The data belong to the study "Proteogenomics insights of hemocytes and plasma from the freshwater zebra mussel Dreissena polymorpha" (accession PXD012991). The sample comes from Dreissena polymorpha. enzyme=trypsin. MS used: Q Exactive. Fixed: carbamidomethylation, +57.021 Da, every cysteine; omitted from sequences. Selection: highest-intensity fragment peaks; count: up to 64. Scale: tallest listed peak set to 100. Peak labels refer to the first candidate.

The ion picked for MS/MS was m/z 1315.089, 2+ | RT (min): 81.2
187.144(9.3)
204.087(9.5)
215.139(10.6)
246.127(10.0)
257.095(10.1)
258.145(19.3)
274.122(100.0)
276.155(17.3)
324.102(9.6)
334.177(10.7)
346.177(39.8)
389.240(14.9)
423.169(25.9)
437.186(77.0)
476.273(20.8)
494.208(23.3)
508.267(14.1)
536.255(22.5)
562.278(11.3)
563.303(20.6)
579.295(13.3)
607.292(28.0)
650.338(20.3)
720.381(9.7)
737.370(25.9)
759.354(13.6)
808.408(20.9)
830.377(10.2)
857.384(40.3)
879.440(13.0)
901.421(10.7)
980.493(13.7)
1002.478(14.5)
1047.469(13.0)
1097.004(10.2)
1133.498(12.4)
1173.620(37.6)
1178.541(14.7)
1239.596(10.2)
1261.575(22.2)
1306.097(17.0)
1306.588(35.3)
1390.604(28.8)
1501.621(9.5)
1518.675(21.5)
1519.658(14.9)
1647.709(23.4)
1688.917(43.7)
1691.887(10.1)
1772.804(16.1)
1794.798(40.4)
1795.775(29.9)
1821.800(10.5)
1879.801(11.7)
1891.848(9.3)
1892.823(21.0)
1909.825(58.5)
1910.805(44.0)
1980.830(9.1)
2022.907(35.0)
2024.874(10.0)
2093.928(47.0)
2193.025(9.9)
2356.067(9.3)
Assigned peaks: 246.13 [a2], 258.15 [y2-18], 274.12 [b2], 276.16 [y2], 324.10 [int. CY], 334.18 [int. YVA], 389.24 [y3], 423.17 [int. CYV], 437.19 [b3], 476.27 [y4], 494.21 [int. CYVA], 536.26 [b4], 563.30 [y5], 579.30 [a5], 607.29 [b5], 650.34 [y6], 720.38 [b6], 737.37 [y7], 808.41 [y8], 879.44 [y9], 980.49 [y10], 1047.47 [y19^2+], 1097.00 [y20^2+], 1133.50 [b9], 1178.54 [y21^2+], 1239.60 [y12], 1261.58 [b10], 1306.10 [parent-18^2+], 1306.59 [parent-17^2+], 1390.60 [b11], 1647.71 [y15], 1794.80 [y16], 1821.80 [b15], 1892.82 [b16], 1909.83 [y17], 2022.91 [y18], 2093.93 [y19], 2193.03 [y20], 2356.07 [y21]
Suggested sequence: LCYVALDFEQEMQTAASSSSLEK with a sodium ion in place of a proton (+21.982 Da); the site is not settled (fairly high)